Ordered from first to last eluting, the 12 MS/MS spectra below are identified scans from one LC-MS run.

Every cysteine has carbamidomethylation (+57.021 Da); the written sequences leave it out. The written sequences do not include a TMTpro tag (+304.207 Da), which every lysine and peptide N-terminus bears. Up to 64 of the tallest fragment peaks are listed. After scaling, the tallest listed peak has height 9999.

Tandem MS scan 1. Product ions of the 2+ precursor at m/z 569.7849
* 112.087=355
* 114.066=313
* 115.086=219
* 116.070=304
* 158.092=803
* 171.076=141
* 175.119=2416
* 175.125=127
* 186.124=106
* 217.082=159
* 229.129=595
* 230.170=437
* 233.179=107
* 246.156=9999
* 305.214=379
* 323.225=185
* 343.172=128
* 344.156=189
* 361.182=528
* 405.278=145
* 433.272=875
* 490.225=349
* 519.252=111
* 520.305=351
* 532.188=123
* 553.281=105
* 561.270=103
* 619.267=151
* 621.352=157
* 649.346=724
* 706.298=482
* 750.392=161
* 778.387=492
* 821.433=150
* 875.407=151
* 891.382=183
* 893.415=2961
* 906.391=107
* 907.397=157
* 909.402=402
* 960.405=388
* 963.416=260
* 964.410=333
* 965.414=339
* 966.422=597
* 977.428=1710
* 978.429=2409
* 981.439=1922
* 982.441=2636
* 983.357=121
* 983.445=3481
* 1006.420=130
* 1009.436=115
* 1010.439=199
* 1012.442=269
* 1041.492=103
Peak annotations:
175.119 → y1 +R
246.156 → y2 +A
361.182 → y3 +D
490.225 → y4 +E
619.267 → y5 +E
706.298 → y6 +S
433.272 → b1 +Q
520.305 → b2 +S
649.346 → b3 +E
778.387 → b4 +E
893.415 → b5 +D
158.092 → y1-17
229.129 → y2-17
343.172 → y3-18
344.156 → y3-17
875.407 → b5-18
405.278 → a1
621.352 → a3
750.392 → a4
561.270 → parent-17^2+
217.082 → int SE
112.087 → imm R-17
305.214 → intact tag
Call: QSEEDAR
Certainty: 0.99
Mods: only the fixed ones
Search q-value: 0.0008
Stretches of unproven order: none

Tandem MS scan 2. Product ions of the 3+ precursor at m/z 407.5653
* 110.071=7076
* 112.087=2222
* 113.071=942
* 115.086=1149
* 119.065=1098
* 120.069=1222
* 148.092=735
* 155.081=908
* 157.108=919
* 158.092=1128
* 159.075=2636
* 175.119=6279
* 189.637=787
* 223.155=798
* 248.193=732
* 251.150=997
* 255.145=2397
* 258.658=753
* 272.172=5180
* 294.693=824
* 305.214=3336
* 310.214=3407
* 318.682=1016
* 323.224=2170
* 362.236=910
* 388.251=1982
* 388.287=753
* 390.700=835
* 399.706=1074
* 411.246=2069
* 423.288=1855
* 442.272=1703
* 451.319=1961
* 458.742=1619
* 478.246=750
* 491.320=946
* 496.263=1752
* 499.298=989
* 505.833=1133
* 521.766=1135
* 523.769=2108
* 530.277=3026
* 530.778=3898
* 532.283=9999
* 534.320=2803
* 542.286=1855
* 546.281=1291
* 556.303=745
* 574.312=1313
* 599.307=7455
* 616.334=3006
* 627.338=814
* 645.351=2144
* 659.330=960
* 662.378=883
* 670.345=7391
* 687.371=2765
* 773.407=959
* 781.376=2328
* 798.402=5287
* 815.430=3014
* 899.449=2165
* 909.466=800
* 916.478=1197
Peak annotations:
175.119 → y1 +R
272.172 → y2 +P
616.334 → y5 +GMR
687.371 → y6 +A
815.430 → y7 +Q
534.320 → b2 +TQ
662.378 → b4 +AG
157.108 → y1-18
158.092 → y1-17
255.145 → y2-17
411.246 → y3-17
542.286 → y4-17
599.307 → y5-17
670.345 → y6-17
798.402 → y7-17
399.706 → y7-17^2+
645.351 → b4-17
112.087 → imm R-17
305.214 → intact tag
Call: TQAGMRPR
Certainty: 0.99
Mods: only the fixed ones
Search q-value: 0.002
Stretches of unproven order: M5-R6

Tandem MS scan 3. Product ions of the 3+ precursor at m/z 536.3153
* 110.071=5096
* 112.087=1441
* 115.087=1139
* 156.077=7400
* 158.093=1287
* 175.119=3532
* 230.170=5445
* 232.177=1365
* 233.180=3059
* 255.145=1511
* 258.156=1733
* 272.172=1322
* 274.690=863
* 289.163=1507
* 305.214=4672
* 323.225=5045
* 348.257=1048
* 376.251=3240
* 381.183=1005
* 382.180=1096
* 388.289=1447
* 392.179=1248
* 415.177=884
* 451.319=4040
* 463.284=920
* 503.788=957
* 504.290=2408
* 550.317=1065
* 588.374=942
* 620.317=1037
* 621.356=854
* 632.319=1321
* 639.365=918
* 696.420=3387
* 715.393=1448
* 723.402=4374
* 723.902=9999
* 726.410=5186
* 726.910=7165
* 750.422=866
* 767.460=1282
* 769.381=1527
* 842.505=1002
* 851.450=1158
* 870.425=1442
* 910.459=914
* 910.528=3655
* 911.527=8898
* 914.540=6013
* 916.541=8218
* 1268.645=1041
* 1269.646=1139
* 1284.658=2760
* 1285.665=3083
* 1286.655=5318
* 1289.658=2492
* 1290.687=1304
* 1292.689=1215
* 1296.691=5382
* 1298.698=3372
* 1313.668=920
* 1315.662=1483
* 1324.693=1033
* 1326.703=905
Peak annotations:
175.119 → y1 +R
272.172 → y2 +P
632.319 → y5 +SLC
769.381 → y6 +H
870.425 → y7 +T
588.374 → b5^2+
158.093 → y1-17
255.145 → y2-17
415.177 → y3-17
110.071 → imm H
112.087 → imm R-17
305.214 → intact tag
Call: KTHSLCPR
Certainty: 0.90
Mods: only the fixed ones
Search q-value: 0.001
Stretches of unproven order: S4-L5

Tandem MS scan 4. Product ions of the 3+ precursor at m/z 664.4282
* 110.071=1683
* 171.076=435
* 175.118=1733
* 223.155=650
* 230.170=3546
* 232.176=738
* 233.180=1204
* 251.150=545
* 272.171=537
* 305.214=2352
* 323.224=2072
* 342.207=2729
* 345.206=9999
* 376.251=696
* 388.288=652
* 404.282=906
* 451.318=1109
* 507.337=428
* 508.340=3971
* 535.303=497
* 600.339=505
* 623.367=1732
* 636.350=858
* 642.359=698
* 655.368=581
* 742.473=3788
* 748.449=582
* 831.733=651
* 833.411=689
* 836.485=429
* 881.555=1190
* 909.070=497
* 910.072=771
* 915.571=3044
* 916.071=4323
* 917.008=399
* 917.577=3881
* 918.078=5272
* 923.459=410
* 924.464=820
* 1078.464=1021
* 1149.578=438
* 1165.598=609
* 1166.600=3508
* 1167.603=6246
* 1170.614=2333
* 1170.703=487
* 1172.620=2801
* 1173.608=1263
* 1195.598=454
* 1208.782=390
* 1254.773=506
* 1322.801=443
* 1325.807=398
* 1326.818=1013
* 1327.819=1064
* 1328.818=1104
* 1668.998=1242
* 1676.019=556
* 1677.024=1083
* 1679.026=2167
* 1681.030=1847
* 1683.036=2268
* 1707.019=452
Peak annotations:
451.318 → y1 +K
508.340 → y2 +G
623.367 → y3 +D
376.251 → b1 +A
742.473 → b5^2+
305.214 → intact tag
Call: AQKKDGK
Certainty: 0.90
Mods: only the fixed ones
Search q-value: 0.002
Stretches of unproven order: Q2-K4

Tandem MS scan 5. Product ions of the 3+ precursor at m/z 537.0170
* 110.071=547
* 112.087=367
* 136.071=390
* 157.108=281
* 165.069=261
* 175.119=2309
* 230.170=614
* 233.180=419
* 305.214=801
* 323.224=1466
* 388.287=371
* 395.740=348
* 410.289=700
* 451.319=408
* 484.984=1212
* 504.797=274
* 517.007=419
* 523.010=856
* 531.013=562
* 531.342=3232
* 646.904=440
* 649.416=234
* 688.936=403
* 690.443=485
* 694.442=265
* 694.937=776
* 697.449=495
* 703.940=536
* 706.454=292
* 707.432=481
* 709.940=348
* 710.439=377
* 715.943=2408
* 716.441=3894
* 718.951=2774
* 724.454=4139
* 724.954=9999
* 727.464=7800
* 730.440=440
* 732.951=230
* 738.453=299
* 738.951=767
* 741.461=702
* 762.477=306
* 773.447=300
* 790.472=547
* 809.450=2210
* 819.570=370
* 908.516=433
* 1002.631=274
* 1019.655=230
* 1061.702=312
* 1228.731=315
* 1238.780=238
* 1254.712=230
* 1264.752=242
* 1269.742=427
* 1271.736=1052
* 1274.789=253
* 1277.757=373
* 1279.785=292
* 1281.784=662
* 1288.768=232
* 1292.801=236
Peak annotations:
175.119 → y1 +R
819.570 → y4 +VLK
410.289 → y4^2+
1061.702 → y6 +IE
790.472 → b4
395.740 → b4^2+
1002.631 → b6 +VL
157.108 → y1-18
773.447 → b4-17
762.477 → a4
531.013 → parent-18^3+
531.342 → parent-17^3+
112.087 → imm R-17
305.214 → intact tag
Call: SRIEVLKR
Certainty: 0.90
Mods: only the fixed ones
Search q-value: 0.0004
Stretches of unproven order: S1-R2, I3-E4, V5-L6

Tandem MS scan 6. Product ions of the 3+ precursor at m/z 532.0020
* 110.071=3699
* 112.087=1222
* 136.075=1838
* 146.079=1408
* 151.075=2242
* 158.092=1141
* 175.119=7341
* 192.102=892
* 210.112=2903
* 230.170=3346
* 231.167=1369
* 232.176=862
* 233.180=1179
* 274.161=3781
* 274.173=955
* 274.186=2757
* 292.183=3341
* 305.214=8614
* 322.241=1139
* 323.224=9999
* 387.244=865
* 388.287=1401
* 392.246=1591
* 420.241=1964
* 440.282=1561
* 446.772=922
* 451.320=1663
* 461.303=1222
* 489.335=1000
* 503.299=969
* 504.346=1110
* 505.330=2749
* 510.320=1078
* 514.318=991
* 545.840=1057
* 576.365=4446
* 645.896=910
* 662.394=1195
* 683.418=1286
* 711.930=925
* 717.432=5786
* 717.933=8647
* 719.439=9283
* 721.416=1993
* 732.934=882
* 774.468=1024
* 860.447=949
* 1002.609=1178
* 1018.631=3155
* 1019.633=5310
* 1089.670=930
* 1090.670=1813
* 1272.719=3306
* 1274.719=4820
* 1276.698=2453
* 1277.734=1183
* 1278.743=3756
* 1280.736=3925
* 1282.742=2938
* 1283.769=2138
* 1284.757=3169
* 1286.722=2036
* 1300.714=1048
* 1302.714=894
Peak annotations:
175.119 → y1 +R
1018.631 → y7
1089.670 → y8 +A
392.246 → b1 +S
505.330 → b2 +L
576.365 → b3 +A
774.468 → b5 +PT
158.092 → y1-17
112.087 → imm R-17
305.214 → intact tag
Call: SLAPTAAAKR
Certainty: 0.90
Mods: only the fixed ones
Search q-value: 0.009
Stretches of unproven order: P4-T5, A6-K9

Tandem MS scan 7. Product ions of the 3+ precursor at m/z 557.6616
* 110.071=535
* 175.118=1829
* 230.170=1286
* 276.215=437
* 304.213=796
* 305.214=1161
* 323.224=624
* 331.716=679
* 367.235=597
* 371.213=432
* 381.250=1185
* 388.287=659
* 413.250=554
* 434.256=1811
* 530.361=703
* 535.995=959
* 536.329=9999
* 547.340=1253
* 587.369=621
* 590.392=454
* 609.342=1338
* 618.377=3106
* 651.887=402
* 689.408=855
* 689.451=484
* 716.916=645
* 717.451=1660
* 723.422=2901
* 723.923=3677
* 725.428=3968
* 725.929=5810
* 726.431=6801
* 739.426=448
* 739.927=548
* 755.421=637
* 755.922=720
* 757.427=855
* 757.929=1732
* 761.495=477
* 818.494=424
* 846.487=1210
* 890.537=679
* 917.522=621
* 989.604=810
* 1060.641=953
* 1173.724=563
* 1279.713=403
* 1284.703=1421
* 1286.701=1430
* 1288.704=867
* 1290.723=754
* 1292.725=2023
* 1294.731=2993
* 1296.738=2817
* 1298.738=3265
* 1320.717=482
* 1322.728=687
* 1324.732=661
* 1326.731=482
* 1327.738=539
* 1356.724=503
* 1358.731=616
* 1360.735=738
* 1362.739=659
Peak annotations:
175.118 → y1 +R
304.213 → y2^2+ +K
413.250 → y4^2+ +AM(+15.99)
434.256 → b1 +E
547.340 → b2 +L
618.377 → b3 +A
717.451 → b4 +V
846.487 → b5 +E
917.522 → b6 +A
761.495 → y4-64
381.250 → y4-64^2+
890.537 → y5-64
989.604 → y6-64
1060.641 → y7-64
1173.724 → y8-64
739.927 → b8-18^2+
689.451 → a4
818.494 → a5
536.329 → parent-64^3+
305.214 → intact tag
Call: ELAVEAM(+15.99)KR
Certainty: 0.99
Mods: oxidation on M7
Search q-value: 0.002
Stretches of unproven order: none

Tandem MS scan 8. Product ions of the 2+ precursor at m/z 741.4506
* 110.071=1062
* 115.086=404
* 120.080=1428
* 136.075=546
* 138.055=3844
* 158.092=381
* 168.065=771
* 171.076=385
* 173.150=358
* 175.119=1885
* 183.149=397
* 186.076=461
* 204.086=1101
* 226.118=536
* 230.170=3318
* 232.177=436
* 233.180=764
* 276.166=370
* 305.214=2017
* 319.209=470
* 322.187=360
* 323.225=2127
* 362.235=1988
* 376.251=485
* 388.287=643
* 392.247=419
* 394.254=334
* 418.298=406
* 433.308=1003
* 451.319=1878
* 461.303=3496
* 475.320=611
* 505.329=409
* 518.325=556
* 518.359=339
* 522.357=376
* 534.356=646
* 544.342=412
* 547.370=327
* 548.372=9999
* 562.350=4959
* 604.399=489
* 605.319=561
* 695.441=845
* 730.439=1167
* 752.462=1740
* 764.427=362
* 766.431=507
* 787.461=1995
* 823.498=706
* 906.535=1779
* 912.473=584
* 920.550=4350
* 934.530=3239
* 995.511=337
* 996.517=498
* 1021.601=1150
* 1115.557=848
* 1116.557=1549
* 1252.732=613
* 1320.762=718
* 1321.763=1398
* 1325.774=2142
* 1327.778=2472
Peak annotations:
451.319 → y1 +K
548.372 → y2 +P
695.441 → y3 +F
752.462 → y4 +G
823.498 → y5 +A
920.550 → y6 +P
1021.601 → y7 +T
362.235 → b1 +G
461.303 → b2 +V
562.350 → b3 +T
730.439 → b5 +PA
787.461 → b6 +G
934.530 → b7 +F
544.342 → b3-18
433.308 → a2
534.356 → a3
906.535 → a7
226.118 → int PAG
120.080 → imm F
305.214 → intact tag
Call: GVTPAGFPK
Certainty: 0.99
Mods: only the fixed ones
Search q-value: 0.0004
Stretches of unproven order: none

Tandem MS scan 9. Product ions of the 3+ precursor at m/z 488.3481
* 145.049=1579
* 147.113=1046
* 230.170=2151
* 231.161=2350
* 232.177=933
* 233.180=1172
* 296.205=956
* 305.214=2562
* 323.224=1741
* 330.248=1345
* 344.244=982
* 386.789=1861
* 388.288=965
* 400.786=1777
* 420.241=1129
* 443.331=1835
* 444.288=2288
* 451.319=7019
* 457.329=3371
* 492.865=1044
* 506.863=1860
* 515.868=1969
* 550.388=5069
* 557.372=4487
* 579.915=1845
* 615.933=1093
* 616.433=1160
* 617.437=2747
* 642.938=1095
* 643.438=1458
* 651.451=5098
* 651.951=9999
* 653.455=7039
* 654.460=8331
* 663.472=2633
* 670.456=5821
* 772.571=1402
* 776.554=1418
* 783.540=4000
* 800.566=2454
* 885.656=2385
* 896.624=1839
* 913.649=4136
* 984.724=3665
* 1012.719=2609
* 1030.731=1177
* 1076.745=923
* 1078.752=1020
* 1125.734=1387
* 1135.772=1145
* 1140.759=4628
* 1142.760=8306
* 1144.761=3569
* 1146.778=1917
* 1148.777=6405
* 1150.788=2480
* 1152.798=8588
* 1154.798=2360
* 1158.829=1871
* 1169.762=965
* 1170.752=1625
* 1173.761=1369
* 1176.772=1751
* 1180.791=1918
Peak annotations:
451.319 → y1 +K
550.388 → y2 +V
663.472 → y3 +L
776.554 → y4 +L
231.161 → b1^2+ +R
344.244 → b3^2+ +II
800.566 → b4 +L
400.786 → b4^2+
913.649 → b5 +L
457.329 → b5^2+
1012.719 → b6 +V
506.863 → b6^2+
557.372 → b2-17
670.456 → b3-17
783.540 → b4-17
896.624 → b5-17
772.571 → a4
885.656 → a5
984.724 → a6
305.214 → intact tag
Call: RIILLVK
Certainty: 0.99
Mods: only the fixed ones
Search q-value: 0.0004
Stretches of unproven order: none

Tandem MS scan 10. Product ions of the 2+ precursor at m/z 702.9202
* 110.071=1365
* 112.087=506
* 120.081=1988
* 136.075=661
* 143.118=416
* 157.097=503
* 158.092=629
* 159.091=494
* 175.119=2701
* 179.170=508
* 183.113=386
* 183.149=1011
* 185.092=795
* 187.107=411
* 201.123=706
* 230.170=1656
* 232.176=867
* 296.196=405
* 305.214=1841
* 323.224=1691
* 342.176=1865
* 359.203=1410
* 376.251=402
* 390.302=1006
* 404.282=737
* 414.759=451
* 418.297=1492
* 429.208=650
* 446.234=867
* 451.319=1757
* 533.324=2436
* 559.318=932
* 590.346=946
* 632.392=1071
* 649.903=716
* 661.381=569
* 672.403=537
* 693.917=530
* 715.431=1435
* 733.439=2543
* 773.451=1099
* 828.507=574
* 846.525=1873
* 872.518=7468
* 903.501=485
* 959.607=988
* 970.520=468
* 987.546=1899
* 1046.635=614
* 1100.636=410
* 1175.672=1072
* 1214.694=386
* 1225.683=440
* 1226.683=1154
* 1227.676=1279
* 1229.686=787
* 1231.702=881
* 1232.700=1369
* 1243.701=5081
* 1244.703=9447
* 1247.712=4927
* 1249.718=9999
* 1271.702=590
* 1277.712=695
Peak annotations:
175.119 → y1 +R
359.203 → y3 +PS
446.234 → y4 +S
559.318 → y5 +L
672.403 → y6 +I
773.451 → y7 +T
872.518 → y8 +V
987.546 → y9 +D
418.297 → b1 +L
533.324 → b2 +D
632.392 → b3 +V
733.439 → b4 +T
846.525 → b5 +I
959.607 → b6 +L
1046.635 → b7 +S
158.092 → y1-17
342.176 → y3-17
429.208 → y4-17
970.520 → y9-17
715.431 → b4-18
828.507 → b5-18
390.302 → a1
693.917 → parent-18^2+
112.087 → imm R-17
305.214 → intact tag
Call: LDVTILSPSR
Certainty: 0.99
Mods: only the fixed ones
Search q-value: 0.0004
Stretches of unproven order: P8-S9

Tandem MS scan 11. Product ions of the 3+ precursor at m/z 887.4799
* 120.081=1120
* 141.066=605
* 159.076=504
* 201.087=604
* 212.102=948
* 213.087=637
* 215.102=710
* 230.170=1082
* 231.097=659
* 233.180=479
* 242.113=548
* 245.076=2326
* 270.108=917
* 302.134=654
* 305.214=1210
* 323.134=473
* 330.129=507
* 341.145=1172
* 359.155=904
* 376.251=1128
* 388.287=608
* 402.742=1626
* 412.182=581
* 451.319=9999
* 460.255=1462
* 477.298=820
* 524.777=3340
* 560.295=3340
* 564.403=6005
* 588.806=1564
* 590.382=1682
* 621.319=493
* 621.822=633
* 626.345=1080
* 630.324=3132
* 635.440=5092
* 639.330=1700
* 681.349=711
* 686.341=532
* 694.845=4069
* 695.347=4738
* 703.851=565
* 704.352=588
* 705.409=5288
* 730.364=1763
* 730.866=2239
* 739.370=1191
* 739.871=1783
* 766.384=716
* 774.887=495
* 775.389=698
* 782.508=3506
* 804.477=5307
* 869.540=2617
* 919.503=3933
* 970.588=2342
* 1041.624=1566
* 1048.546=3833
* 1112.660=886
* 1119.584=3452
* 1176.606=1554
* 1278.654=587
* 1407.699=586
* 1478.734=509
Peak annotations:
451.319 → y1 +K
564.403 → y2 +I
635.440 → y3 +A
782.508 → y4 +F
869.540 → y5 +S
970.588 → y6 +T
1041.624 → y7 +A
1112.660 → y8 +A
376.251 → b1 +A
477.298 → b2 +T
590.382 → b3 +L
705.409 → b4 +D
804.477 → b5 +V
919.503 → b6 +D
1048.546 → b7 +E
1119.584 → b8 +A
1176.606 → b9 +G
141.066 → int GT-18
159.076 → int GT
201.087 → int EA
213.087 → int TE-18
215.102 → int DV
231.097 → int TE
245.076 → int DE
302.134 → int TEA
330.129 → int DVD
359.155 → int EAGT
120.081 → imm F
305.214 → intact tag
Call: ATLDVDEAGTEAAAATSFAIK
Certainty: 0.99
Mods: only the fixed ones
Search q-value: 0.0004
Stretches of unproven order: T10-A13

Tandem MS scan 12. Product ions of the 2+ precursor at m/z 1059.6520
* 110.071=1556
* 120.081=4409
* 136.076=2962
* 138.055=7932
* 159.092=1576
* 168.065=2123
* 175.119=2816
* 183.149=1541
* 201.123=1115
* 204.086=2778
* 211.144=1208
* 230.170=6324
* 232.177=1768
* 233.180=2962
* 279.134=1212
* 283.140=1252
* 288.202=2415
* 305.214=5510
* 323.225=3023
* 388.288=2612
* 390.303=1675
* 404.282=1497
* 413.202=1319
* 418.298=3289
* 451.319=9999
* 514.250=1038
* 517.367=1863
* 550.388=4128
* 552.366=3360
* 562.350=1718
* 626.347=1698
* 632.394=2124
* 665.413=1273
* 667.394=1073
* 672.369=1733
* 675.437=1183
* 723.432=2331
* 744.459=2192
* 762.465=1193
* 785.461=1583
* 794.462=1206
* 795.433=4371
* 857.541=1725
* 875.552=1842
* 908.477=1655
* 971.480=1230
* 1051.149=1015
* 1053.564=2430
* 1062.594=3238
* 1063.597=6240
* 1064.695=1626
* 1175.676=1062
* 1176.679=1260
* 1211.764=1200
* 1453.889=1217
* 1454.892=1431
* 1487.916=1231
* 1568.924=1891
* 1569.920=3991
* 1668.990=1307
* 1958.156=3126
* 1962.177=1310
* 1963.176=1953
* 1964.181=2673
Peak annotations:
451.319 → y1 +K
550.388 → y2 +V
665.413 → y3 +D
794.462 → y4 +E
418.298 → b1 +L
517.367 → b2 +V
632.394 → b3 +D
1064.695 → b4 +K
1211.764 → b5 +F
1453.889 → b7 +LE
1568.924 → b8 +D
390.303 → a1
1051.149 → parent-17^2+
120.081 → imm F
305.214 → intact tag
1454.892 → b7 13C
Call: LVDKFLEDVK
Certainty: 0.99
Mods: only the fixed ones
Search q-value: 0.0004
Stretches of unproven order: none

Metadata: The sample derives from Homo sapiens. The sample was digested using trypsin. Spectra were acquired by HCD fragmentation; the instrument was Orbitrap Exploris 480.